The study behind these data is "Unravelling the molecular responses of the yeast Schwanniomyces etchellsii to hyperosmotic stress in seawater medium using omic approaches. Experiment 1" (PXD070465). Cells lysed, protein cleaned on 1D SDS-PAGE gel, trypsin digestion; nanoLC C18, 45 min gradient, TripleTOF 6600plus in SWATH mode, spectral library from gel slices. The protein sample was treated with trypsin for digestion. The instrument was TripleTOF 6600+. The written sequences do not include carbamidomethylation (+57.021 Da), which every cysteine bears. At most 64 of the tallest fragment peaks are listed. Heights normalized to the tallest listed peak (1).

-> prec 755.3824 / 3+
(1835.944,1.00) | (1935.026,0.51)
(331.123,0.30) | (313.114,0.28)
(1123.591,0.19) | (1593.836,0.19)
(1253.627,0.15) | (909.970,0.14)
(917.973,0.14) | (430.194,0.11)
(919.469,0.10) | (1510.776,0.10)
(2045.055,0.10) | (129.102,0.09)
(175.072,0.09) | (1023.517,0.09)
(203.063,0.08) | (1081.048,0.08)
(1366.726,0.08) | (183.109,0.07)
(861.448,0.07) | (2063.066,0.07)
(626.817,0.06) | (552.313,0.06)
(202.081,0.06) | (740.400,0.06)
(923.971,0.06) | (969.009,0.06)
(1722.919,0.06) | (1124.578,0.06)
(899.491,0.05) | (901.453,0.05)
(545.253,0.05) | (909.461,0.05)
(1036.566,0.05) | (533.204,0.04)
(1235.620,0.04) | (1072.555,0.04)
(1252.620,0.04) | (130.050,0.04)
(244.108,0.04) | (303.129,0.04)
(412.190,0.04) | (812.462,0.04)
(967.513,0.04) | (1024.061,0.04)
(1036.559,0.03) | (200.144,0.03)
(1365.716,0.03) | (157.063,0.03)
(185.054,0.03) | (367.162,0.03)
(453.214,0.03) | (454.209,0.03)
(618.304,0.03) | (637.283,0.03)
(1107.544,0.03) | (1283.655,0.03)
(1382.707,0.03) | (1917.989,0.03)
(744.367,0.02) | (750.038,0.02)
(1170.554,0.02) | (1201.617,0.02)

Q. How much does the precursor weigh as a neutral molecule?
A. 2263.125 Da, found by subtracting 1.00728 from the m/z and multiplying the difference by 3.

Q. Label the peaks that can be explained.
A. 331.123 (b3); 313.114 (b3-H2O); 1123.591 (y9); 917.973 (y15²⁺); 430.194 (b4); 2045.055 (y17-NH3); 129.102 (y1-H2O); 175.072 (a2); 203.063 (b2); 626.817 (y10²⁺); 552.313 (y4); 899.491 (y7); 909.461 (y15-NH3²⁺); 1235.620 (y10-NH3); 1252.620 (y10); 303.129 (a3); 412.190 (b4-H2O); 812.462 (y6); 967.513 (y16²⁺); 1036.559 (y8); 1365.716 (y11); 185.054 (b2-H2O); 618.304 (y10-NH3²⁺)

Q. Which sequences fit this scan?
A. DSQVNQNLLESHSFINYKK
Match confidence: 0.99

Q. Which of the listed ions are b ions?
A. b2, b3 and b4.